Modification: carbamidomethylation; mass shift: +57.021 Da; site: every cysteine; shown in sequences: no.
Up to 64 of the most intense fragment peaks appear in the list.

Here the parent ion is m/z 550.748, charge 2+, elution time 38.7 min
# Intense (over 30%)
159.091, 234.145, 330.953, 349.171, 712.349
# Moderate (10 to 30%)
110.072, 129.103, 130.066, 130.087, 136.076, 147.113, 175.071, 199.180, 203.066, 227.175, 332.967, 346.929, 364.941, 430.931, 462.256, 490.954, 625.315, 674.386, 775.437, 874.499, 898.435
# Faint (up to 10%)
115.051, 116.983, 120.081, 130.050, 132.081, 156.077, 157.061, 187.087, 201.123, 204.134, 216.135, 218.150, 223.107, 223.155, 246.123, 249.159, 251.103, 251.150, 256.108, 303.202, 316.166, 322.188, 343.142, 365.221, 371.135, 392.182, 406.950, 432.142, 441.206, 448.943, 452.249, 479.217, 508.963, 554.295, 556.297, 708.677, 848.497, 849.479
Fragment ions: 147.11 [y1] | 234.15 [y2] | 349.17 [y3] | 462.26 [y4] | 625.32 [y5] | 712.35 [y6] | 898.44 [y7] | 203.07 [b2] | 129.10 [y1-H2O] | 130.09 [y1-NH3] | 216.14 [y2-H2O] | 441.21 [y7-NH3 2+] | 371.14 [b3-H2O] | 175.07 [a2] | 223.11 [SY-CO internal] | 251.10 [SY internal] | 392.18 [YIN[Deamidated] internal] | 479.22 [SYIN[Deamidated] internal] | 136.08 [immonium Y] | 159.09 [immonium W]
Match: DSWSYIN[Deamidated]SK
Match probability: 99%
Not ruled out: none
Mods: deamidation on N7
Taxon: Homo sapiens
Observed mass: 1099.481 Da
Stretches of unproven order: D1-S2

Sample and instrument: Biological source: Homo sapiens. The peptides come from proteins digested with trypsin. Fragmentation = HCD.